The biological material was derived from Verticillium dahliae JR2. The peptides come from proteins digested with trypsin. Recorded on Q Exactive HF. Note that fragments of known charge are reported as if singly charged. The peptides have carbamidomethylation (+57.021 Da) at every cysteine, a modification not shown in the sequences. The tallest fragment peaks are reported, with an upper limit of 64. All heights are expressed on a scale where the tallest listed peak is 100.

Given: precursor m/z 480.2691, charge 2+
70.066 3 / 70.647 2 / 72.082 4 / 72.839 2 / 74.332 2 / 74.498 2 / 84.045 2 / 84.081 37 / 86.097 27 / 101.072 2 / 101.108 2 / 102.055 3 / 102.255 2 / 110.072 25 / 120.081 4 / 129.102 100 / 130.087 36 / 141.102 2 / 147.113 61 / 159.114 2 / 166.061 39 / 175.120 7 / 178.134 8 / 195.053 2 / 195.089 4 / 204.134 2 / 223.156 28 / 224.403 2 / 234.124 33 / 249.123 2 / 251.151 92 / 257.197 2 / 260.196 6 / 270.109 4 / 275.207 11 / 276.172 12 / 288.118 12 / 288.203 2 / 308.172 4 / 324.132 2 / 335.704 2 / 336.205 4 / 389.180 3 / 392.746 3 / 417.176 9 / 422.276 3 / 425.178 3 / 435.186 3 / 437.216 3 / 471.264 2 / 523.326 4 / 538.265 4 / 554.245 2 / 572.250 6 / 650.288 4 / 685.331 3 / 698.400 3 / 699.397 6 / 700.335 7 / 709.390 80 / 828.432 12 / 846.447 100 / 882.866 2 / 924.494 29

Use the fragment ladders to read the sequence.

Since the precursor at m/z 480.2691 has charge 2+, its neutral mass is 958.524 Da.

The y ladder begins at 19.018 (water plus a proton) and is read from the C-terminus:
y1 147.113: +128.095 = K
y2 275.207: +128.094 = K
y3 422.276: +147.069 = F
y4 523.326: +101.050 = T
y 709.390: +186.064 = a gap that could be W, or A + D, or E + G
y 846.447: +137.057 = H
Step from the final y ion to the whole peptide (MH+): 113.08 = L/I

b ions in order from the N-terminus, measured from a proton (1.007):
b2 251.151: +250.144 = a gap that could be H + L/I
b3 308.172: +57.021 = G
b4 437.216: +129.044 = E
b5 538.265: +101.049 = T
b6 685.331: +147.066 = F
Subtracting water and the last b ion from MH+: 256.19 = a gap consistent with K + K

The sequence assigned to this spectrum is LHGETFKK, and its computed mass is 958.524 Da. Telling L from I takes more than these masses.

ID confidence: near certain, 99%
Peaks accounted for:
129.102	y1-18
846.447	y7
251.151	b2
709.390	y6
147.113	y1
84.081	imm K-17
130.087	y1-17
223.156	a2
86.097	imm L/I
110.072	imm H
288.118	int. GET
828.432	y7-18
276.172	int. FK
275.207	y2
270.109	int. GET-18
195.089	int. HG
308.172	b3
523.326	y4
538.265	b5
120.081	imm F
422.276	y3
102.055	imm E
685.331	b6
425.178	int. HGET
435.186	int. GETF
437.216	b4
257.197	y2-18
471.264	prec-18(2+)
324.132	int. HGE
84.045	imm E-18
101.108	imm K
249.123	int. TF